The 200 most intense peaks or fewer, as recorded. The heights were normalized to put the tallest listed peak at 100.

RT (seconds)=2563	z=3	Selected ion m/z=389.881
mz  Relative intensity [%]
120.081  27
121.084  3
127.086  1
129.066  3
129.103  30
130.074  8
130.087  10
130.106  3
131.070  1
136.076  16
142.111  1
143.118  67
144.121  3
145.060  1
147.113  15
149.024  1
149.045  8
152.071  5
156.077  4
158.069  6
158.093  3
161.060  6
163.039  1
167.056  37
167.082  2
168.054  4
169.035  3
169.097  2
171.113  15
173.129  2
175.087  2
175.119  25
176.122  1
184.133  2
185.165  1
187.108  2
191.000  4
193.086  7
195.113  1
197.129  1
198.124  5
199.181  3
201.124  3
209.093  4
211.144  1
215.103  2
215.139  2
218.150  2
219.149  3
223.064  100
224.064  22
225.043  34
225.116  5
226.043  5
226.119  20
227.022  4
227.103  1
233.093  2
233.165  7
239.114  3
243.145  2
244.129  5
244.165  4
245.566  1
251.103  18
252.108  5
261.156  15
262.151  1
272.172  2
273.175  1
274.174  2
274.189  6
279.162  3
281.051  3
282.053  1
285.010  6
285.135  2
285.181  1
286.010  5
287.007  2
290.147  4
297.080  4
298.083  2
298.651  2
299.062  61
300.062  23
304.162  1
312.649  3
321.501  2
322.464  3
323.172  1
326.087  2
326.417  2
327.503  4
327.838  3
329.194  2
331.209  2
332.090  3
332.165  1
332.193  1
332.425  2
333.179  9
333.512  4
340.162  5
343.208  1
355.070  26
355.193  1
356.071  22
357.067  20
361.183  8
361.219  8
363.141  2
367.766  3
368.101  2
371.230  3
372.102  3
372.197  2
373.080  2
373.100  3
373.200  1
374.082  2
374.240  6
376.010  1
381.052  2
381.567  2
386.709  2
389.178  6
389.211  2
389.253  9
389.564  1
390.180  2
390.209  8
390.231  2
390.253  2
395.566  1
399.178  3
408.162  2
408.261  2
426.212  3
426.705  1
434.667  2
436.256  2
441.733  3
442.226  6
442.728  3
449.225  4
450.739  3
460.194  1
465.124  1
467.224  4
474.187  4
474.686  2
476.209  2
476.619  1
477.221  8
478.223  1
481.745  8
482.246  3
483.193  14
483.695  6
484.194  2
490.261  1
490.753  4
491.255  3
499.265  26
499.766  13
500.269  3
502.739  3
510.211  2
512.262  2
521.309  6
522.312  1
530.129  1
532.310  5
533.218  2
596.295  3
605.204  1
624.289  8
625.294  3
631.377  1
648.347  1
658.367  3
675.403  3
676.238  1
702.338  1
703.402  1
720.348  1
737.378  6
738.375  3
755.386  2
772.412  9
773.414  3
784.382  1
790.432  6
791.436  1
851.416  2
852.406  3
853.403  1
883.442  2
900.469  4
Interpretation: AVPQNHFLNK (99%)
Formula: C53H82N16O14; Calculated mass: 1166.6196 Da; Intensity explained: 29%; Bonds covered: 8 of 9; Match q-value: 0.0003; Order taken from the database: A1-V2
Assigned peaks: 143.118 = a(2) | 129.103 = y(1)-H2O | 120.081 = F immonium | 499.265 = y(8)++ | 171.113 = b(2) | 147.113 = y(1) | 261.156 = y(2) | 499.766 = y(8)++ isotope | 130.087 = y(1)-NH3 | 772.412 = y(6) | 333.179 = y(8)+++ | 477.221 = internal-PQNH | 624.289 = internal-PQNHF | 737.378 = internal-PQNHFL | 521.309 = y(4) | 442.226 = y(7)-NH3++ | 374.240 = y(3) | 244.129 = y(2)-NH3 | 340.162 = internal-PQN | 490.753 = y(8)-NH3++ | 333.512 = y(8)+++ isotope | 900.469 = y(7) | 658.367 = y(5) | 144.121 = a(2) isotope | 399.178 = internal-NHF | 773.414 = y(6) isotope | 450.739 = y(7)++ | 625.294 = internal-PQNHF isotope | 500.269 = y(8)++ 2nd isotope | 442.728 = y(7)-NH3++ isotope | 121.084 = F immonium isotope | 130.106 = y(1)-H2O isotope | 738.375 = internal-PQNHFL isotope | 491.255 = y(8)-NH3++ isotope | 512.262 = internal-NHFL | 883.442 = y(7)-NH3 | 755.386 = y(6)-NH3 | 243.145 = y(2)-H2O | 386.709 = y(6)++ | 522.312 = y(4) isotope | 478.223 = internal-PQNH isotope

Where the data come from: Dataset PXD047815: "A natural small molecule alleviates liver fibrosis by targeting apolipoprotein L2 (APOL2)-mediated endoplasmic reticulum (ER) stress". Derived from Homo sapiens. Nondenaturing lysis with protease/phosphatase inhibitors; anti-APOL2 immunoprecipitation with Protein A/G magnetic beads (IgG control); elution, 10% SDS-PAGE, in-gel digestion; LC-MS/MS on Q Exactive. Sample conditions: strain: LX-2; material: cell lysate; treatment: TGF-β1. Peptides were produced with trypsin as the protease. For these measurements the instrument was Q Exactive and fragmentation was done by HCD.